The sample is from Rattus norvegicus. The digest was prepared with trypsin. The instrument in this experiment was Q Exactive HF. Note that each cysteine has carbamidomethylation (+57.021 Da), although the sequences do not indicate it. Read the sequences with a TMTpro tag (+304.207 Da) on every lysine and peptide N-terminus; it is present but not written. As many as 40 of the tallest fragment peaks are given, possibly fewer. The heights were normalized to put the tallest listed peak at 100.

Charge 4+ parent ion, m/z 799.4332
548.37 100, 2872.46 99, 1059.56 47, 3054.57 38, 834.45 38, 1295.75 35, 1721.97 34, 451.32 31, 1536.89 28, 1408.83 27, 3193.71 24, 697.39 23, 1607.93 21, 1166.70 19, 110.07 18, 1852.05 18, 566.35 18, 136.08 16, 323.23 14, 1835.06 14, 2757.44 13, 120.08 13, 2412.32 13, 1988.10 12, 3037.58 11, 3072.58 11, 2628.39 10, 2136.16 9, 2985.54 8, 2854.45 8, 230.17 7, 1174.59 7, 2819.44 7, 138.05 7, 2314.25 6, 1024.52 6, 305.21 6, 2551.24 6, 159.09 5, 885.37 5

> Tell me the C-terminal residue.
Residue: lysine (K).

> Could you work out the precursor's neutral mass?
Multiplying (m/z − 1.00728) by 4 gives a neutral mass of 3193.704 Da.

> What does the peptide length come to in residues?
Residue count: 19.

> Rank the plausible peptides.
KTVNDELQANIWDPQHMDK
How sure: 99%

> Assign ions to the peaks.
Imm-H = 110.07 | Imm-W = 159.09 | whole tag = 305.21 | y1 = 451.32 | y2 = 566.35 | y3 = 697.39 | y4 = 834.45 | y6 = 1059.56 | b5 = 1166.70 | y7 = 1174.59 | b6 = 1295.75 | b7 = 1408.83 | b8 = 1536.89 | b9 = 1607.93 | b10 = 1721.97 | b11 = 1835.06 | b13 = 2136.16

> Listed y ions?
y1, y2, y3, y4, y6 and y7.

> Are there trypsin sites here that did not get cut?
Cleavage did not occur after K1; the total is 1.

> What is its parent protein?
EFR3 homolog B (Efr3b, A0A8I5ZM57), residues 177 to 195.